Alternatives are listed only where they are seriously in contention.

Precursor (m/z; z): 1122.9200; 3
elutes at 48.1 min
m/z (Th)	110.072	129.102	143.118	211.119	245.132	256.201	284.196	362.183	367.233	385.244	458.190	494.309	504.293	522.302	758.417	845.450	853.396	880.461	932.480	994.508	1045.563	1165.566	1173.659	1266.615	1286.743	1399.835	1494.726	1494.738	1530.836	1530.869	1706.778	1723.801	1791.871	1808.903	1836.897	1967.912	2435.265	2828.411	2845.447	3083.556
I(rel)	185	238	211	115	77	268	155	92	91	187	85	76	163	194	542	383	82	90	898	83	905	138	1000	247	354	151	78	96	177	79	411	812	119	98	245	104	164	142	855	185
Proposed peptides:
1. [+57.0215]-IITHPNFNGNTLDNDIMLIKLSSPATLNSR - 0.65
Measured neutral mass: 3365.738 Da
Peak assignments: 1173.66 -> y11; 1045.56 -> y10; 932.48 -> y9; 2845.45 -> y26; 1723.80 -> b15; 758.42 -> y7; 1706.78 -> b15-NH3; 845.45 -> y8; 1286.74 -> y12; 256.20 -> a2; 1266.62 -> b11; 1836.90 -> b16; 143.12 -> a1; 522.30 -> b4; 385.24 -> b3; 110.07 -> immonium H; 3083.56 -> y28; 2435.27 -> b21; 504.29 -> b4-H2O; 284.20 -> b2; 1399.84 -> y13; 2828.41 -> y26-NH3; 1165.57 -> b10; 1967.91 -> b17; 1494.74 -> b13; 367.23 -> b3-H2O; 880.46 -> b7; 458.19 -> internal LDND; 994.51 -> b8; 853.40 -> b15-H2O^2; 1530.87 -> y14; 245.13 -> internal IM; 494.31 -> a4

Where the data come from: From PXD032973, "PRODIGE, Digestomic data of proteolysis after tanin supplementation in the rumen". Sample origin: Medicago x varia. Proteolysis was carried out with trypsin.